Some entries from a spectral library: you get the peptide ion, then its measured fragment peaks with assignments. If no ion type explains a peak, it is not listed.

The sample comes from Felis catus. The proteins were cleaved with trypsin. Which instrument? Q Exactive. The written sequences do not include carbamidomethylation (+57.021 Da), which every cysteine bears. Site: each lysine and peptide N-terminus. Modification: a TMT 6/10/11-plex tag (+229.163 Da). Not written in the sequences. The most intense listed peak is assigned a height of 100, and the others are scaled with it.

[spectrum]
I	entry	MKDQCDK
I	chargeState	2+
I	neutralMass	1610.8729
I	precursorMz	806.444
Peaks
230.170 / 100 (tag ion)
333.217 / 2 (a1)
361.211 / 3 (b1)
376.276 / 63 (y1)
473.294 / 2 (y2-H2O)
491.303 / 2 (y2)
618.811 / 6 (b6^2)
651.334 / 3 (y3)
690.476 / 3 (a2)
718.469 / 5 (b2)
762.372 / 5 (y4-NH3)
779.391 / 14 (y4)
797.436 / 5 (parent-H2O^2)
833.495 / 22 (b3)
894.426 / 6 (y5)
961.554 / 3 (b4)
1236.609 / 20 (b6)
1251.670 / 2 (y6)
Match probability: 99%

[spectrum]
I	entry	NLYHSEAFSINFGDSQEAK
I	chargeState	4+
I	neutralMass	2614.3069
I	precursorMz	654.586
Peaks
101.071 / 10 (imm Q)
102.055 / 10 (imm E)
110.072 / 38 (imm H)
120.081 / 100 (imm F)
136.076 / 17 (imm Y)
205.098 / 6 (internal-FG)
216.098 / 13 (internal-SQ)
230.171 / 53 (tag ion)
234.124 / 10 (internal-NF-CO)
262.119 / 8 (internal-NF)
288.117 / 6 (internal-SEA)
320.123 / 9 (internal-FGD)
343.706 / 10 (y4-H2O^2)
344.213 / 8 (b1)
376.276 / 83 (y1)
379.213 / 22 (b4^2)
413.725 / 10 (b5-H2O^2)
422.730 / 22 (b5^2)
447.313 / 93 (y2)
457.298 / 16 (b2)
478.247 / 23 (b6-H2O^2)
487.251 / 50 (b6^2)
513.764 / 13 (b7-H2O^2)
522.770 / 78 (b7^2)
558.345 / 8 (y3-H2O)
576.355 / 55 (y3)
596.303 / 24 (b8^2)
620.362 / 38 (b3)
630.815 / 77 (b9-H2O^2)
639.820 / 31 (b9^2)
704.416 / 11 (y4)
753.383 / 20 (b11^2)
757.422 / 17 (b4)
973.496 / 6 (b6)
1020.481 / 10 (b16^2)
1044.532 / 7 (b7)
Match probability: 99%